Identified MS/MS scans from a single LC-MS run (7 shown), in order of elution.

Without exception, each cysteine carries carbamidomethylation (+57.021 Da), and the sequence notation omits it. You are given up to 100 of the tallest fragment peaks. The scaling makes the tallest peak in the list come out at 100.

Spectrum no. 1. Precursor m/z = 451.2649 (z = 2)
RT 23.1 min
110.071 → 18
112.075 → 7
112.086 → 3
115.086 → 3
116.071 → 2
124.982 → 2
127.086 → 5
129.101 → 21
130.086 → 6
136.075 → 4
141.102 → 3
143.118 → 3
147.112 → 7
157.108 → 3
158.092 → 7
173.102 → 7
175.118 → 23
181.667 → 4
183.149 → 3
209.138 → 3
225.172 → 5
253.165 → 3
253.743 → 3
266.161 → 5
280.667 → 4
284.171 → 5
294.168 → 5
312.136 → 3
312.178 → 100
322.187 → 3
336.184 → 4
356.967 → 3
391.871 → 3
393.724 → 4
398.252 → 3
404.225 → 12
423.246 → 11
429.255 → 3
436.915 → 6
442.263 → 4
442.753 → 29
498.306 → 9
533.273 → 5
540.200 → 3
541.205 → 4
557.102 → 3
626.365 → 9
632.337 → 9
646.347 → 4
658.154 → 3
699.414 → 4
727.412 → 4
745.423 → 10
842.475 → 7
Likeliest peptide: RLVEAGTR, 99%
Mods: none
Explained intensity: 32%
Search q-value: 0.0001
Taxon: Mycobacterium tuberculosis
Neutral mass: 900.515 Da
Fragment ions:
- imm(R-17), 112.086
- y1-18, 157.108
- y1-17, 158.092
- y1, 175.118
- b2-17, 253.165
- y4, 404.225
- prec-18^2, 442.263
- prec-17^2, 442.753
- b4, 498.306
- y5, 533.273
- b6, 626.365
- y6, 632.337
- a7, 699.414
- b7, 727.412
- y7, 745.423

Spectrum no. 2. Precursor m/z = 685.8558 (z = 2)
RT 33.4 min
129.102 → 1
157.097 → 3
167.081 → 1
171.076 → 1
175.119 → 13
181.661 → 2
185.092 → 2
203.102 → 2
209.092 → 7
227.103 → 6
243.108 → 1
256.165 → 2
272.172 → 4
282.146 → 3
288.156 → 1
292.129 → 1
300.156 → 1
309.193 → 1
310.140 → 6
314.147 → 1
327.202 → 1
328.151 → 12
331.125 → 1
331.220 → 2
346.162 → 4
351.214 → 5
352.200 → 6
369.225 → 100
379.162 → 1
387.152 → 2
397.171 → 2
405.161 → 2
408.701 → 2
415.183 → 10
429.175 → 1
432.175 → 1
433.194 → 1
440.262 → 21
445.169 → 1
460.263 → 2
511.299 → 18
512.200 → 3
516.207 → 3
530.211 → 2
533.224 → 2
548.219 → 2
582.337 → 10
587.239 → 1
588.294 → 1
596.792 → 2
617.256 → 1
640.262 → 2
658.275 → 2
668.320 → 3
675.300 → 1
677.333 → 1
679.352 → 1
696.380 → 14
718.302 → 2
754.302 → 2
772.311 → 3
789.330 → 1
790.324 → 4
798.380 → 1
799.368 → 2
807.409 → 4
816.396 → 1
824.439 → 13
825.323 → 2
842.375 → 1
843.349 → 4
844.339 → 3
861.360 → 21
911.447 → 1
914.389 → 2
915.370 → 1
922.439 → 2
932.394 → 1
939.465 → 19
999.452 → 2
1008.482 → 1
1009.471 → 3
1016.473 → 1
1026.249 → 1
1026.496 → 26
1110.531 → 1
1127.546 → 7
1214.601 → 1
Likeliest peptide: VGVVAESGPDERR, 90%
Mods: none
Explained intensity: 8%
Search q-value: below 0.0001
Taxon: Mycobacterium tuberculosis
Neutral mass: 1369.697 Da
Fragment ions:
- a2, 129.102
- b2, 157.097
- y1, 175.119
- b3, 256.165
- y2, 331.220
- y7^2, 408.701
- y3, 460.263
- y7-18, 798.380
- y7-17, 799.368
- y7, 816.396
- b10, 911.447
- y9-17, 999.452
- y9, 1016.473
- y11, 1214.601

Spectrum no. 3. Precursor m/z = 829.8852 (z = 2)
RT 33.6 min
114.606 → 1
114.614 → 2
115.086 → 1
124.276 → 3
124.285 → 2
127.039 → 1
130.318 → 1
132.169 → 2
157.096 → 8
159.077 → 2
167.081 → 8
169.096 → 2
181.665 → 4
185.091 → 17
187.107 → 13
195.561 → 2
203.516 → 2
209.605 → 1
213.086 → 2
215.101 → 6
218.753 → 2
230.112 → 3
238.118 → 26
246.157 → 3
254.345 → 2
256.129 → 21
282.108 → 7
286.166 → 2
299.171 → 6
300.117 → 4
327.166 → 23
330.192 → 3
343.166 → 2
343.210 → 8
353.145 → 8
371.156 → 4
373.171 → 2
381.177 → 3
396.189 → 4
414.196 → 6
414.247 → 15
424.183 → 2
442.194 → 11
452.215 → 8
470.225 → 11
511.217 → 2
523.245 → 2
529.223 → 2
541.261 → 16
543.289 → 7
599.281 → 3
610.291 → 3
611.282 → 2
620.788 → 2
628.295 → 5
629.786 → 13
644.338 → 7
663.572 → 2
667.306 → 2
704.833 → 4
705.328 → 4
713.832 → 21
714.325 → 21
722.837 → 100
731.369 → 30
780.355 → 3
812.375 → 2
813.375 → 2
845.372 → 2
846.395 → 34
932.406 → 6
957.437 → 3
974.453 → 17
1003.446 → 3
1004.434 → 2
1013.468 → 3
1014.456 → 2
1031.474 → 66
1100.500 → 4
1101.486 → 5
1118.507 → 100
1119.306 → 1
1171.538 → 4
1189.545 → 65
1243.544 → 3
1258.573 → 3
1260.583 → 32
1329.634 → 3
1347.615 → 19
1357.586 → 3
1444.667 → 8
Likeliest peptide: VDPSAASGQDSTEARPA, 99%
Mods: none
Explained intensity: 85%
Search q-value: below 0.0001
Taxon: Mycobacterium tuberculosis
Neutral mass: 1657.756 Da
Fragment ions:
- internal PS-28, 157.096
- internal SA, 159.077
- internal PS-18, 167.081
- y2-18, 169.096
- internal PS, 185.091
- y2, 187.107
- internal DP, 213.086
- b2, 215.101
- internal SAA, 230.112
- internal PSA-18, 238.118
- internal PSA, 256.129
- internal DPS-18, 282.108
- internal DPS, 300.117
- internal PSAA, 327.166
- y3, 343.210
- internal DPSA, 371.156
- b4-18, 381.177
- internal PSAAS, 414.196
- y4, 414.247
- b5-18, 452.215
- b5, 470.225
- b6, 541.261
- y5, 543.289
- b7, 628.295
- y6, 644.338
- b8-18, 667.306
- y15-18^2, 713.832
- y15-17^2, 714.325
- y15^2, 722.837
- y7, 731.369
- y16^2, 780.355
- b9, 813.375
- y8, 846.395
- y9-17, 957.437
- y9, 974.453
- y10-18, 1013.468
- y10-17, 1014.456
- y10, 1031.474
- y11-18, 1100.500
- y11-17, 1101.486
- y11, 1118.507
- y12-18, 1171.538
- y12, 1189.545
- y13-17, 1243.544
- y13, 1260.583
- y14, 1347.615
- y15, 1444.667

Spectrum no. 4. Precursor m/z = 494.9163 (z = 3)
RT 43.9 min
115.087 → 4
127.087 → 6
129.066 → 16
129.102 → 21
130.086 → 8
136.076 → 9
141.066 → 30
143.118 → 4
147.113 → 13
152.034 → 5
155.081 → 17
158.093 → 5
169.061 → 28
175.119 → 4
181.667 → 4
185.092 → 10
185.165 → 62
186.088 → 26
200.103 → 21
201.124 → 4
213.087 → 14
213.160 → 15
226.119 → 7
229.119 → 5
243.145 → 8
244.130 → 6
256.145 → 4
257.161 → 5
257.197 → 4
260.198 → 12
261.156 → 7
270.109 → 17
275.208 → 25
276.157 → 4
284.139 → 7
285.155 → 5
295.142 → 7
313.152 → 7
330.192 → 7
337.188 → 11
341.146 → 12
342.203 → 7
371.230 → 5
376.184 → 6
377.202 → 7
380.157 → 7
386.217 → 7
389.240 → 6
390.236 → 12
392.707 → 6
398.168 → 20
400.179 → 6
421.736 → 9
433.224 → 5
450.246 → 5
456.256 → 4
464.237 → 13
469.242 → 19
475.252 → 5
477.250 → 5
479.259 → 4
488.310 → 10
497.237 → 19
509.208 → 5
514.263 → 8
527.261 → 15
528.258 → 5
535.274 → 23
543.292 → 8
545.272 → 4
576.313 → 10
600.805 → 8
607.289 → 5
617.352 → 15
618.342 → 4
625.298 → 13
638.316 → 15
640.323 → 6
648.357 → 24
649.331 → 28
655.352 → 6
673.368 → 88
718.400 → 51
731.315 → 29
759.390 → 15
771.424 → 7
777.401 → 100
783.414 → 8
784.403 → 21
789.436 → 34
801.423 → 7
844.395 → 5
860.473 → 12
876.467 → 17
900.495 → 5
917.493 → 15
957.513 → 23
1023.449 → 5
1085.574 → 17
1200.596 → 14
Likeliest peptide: ANPDGAGVQPWDKK, 99%
Mods: none
Explained intensity: 38%
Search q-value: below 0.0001
Taxon: Mycobacterium tuberculosis
Neutral mass: 1481.727 Da
Fragment ions:
- y1-18, 129.102
- y1-17, 130.086
- y1, 147.113
- a2, 158.093
- b2-17, 169.061
- b2, 186.088
- y2-18, 257.197
- internal PDG, 270.109
- y2, 275.208
- internal GVQ, 285.155
- y5^2, 337.188
- internal PDGA, 341.146
- b4-18, 380.157
- y3, 390.236
- y6-17^2, 392.707
- b4, 398.168
- y12^3, 433.224
- y8^2, 479.259
- internal PDGAGV, 497.237
- internal PWDK, 527.261
- y10^2, 543.292
- y4, 576.313
- y11^2, 600.805
- y12-18^2, 640.323
- y12^2, 649.331
- y5-18, 655.352
- y5, 673.368
- y6-18, 783.414
- y6-17, 784.403
- y6, 801.423
- y7, 900.495
- y8, 957.513
- y10, 1085.574
- y11, 1200.596
Likely also present: AGAATEVELK (2+), giving b2 129.066, b3 200.103, y2 260.198, y3 389.240, y4 488.310, y5 617.352, y6 718.400, y7 789.436, y8 860.473, y9 917.493

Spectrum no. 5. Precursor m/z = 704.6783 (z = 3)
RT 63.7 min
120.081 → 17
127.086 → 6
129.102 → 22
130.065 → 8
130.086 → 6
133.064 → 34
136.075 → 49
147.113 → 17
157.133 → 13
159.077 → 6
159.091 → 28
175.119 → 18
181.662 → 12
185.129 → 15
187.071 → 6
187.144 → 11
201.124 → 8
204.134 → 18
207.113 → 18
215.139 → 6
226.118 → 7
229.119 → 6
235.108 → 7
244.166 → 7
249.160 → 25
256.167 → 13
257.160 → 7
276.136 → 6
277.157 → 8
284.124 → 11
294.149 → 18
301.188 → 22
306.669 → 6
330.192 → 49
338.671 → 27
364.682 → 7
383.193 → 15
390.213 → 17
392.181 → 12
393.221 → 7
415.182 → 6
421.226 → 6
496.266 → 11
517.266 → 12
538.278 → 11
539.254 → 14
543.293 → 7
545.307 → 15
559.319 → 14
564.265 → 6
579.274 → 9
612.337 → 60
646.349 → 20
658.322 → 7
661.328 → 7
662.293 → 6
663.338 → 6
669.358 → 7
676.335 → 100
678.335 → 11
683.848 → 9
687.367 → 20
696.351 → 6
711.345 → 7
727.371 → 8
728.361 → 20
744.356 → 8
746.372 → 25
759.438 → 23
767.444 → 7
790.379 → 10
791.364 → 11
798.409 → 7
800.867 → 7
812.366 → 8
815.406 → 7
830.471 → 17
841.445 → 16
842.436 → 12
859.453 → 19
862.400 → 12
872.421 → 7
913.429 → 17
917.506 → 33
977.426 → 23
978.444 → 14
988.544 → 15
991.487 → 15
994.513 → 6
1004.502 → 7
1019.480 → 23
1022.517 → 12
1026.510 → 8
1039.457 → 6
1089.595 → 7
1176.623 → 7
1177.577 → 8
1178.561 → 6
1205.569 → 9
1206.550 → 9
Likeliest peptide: ADKTTQTIYIDADPGEVM[Oxidation]K, 99%
Mods: oxidation on M18
Explained intensity: 40%
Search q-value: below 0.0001
Taxon: Mycobacterium tuberculosis
Neutral mass: 2111.013 Da
Fragment ions:
- y1-18, 129.102
- y1-17, 130.086
- imm(Y), 136.075
- y1, 147.113
- a2, 159.077
- b2, 187.071
- y2-18, 276.136
- internal ADP, 284.124
- y2, 294.149
- y6-64^2, 306.669
- y6^2, 338.671
- b7-18^2, 364.682
- internal PGEV, 383.193
- internal YID, 392.181
- y3, 393.221
- internal IDAD, 415.182
- b8-18^2, 421.226
- b5, 517.266
- y6-64, 612.337
- y6-18, 658.322
- y6, 676.335
- b7-18, 728.361
- b7, 746.372
- y7, 791.364
- b8-18, 841.445
- b8, 859.453
- y8, 862.400
- y9-64, 913.429
- y9, 977.426
- b9-18, 1004.502
- b9, 1022.517
- y10-64, 1026.510

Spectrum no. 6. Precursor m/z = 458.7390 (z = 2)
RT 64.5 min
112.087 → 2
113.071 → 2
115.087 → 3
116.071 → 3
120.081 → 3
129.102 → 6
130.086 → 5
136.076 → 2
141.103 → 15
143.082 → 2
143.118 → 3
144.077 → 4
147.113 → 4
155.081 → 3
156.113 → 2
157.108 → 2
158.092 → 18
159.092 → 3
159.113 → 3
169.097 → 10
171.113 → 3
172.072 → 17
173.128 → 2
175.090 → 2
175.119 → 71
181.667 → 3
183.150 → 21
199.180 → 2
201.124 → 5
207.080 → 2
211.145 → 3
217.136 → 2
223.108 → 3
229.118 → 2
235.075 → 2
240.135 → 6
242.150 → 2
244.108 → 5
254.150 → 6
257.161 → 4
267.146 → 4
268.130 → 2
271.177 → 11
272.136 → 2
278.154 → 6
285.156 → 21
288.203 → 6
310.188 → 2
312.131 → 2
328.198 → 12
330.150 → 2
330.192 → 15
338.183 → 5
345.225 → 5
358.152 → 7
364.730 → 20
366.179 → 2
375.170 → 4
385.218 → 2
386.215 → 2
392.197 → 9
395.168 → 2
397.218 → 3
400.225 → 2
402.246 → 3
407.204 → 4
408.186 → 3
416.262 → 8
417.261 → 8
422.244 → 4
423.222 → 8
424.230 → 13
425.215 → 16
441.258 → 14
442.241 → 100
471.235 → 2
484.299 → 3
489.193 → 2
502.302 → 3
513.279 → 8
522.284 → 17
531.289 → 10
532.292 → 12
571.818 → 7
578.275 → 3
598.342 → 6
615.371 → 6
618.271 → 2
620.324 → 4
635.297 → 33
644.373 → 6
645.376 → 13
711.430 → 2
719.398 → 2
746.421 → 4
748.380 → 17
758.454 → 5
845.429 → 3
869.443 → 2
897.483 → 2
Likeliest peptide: APIGWNMK, 99%
Mods: none
Explained intensity: 17%
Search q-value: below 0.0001
Taxon: Mycobacterium tuberculosis
Neutral mass: 915.463 Da
Fragment ions:
- y1-18, 129.102
- y1-17, 130.086
- a2, 141.103
- y1, 147.113
- imm(W), 159.092
- b2, 169.097
- y2, 278.154
- y6-17^2, 366.179
- y3-17, 375.170
- y3, 392.197
- y7^2, 423.222
- y4, 578.275
- y5-17, 618.271
- y5, 635.297
- y6, 748.380
- y7, 845.429
Likely also present: GTLLDAAVR (2+), giving y1 175.119, y3 345.225, y4 416.262, y5 531.289, y6 644.373

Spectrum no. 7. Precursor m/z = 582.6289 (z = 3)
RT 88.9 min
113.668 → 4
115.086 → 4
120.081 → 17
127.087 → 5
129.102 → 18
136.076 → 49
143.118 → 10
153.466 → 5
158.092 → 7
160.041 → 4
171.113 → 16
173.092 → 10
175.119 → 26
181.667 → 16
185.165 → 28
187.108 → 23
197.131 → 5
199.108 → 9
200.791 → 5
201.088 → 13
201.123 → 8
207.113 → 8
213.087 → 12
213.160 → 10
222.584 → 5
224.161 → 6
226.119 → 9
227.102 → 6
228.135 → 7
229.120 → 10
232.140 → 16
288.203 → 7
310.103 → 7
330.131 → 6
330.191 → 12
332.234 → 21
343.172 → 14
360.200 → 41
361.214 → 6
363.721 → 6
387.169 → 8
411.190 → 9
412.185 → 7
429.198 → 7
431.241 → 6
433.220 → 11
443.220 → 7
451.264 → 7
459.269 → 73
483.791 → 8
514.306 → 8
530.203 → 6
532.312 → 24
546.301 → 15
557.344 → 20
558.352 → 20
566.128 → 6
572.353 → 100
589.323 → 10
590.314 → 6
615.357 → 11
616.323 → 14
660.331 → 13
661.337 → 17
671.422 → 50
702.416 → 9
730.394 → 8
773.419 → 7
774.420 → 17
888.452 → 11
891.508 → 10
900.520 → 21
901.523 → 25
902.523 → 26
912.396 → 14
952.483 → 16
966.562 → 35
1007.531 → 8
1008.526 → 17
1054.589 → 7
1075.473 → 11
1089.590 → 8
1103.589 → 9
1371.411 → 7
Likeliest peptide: EAIDVDPDGYVLVQGR, 99%
Mods: none
Explained intensity: 37%
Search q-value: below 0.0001
Taxon: Mycobacterium tuberculosis
Neutral mass: 1744.865 Da
Fragment ions:
- imm(Y), 136.076
- y1-17, 158.092
- a2, 173.092
- y1, 175.119
- b2, 201.088
- y2, 232.140
- internal DVD, 330.131
- y3-17, 343.172
- y3, 360.200
- b4-18, 411.190
- b4, 429.198
- y4, 459.269
- y5, 572.353
- y6, 671.422
- y8, 891.508
- b9, 912.396
- y10, 1103.589

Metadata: Taxon: Mycobacterium tuberculosis H37Rv. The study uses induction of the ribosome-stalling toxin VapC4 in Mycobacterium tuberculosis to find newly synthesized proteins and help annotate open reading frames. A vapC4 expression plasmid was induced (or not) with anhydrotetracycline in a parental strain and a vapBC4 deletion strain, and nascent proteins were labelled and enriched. Cleavage enzyme: trypsin. For these measurements the instrument was Orbitrap Eclipse.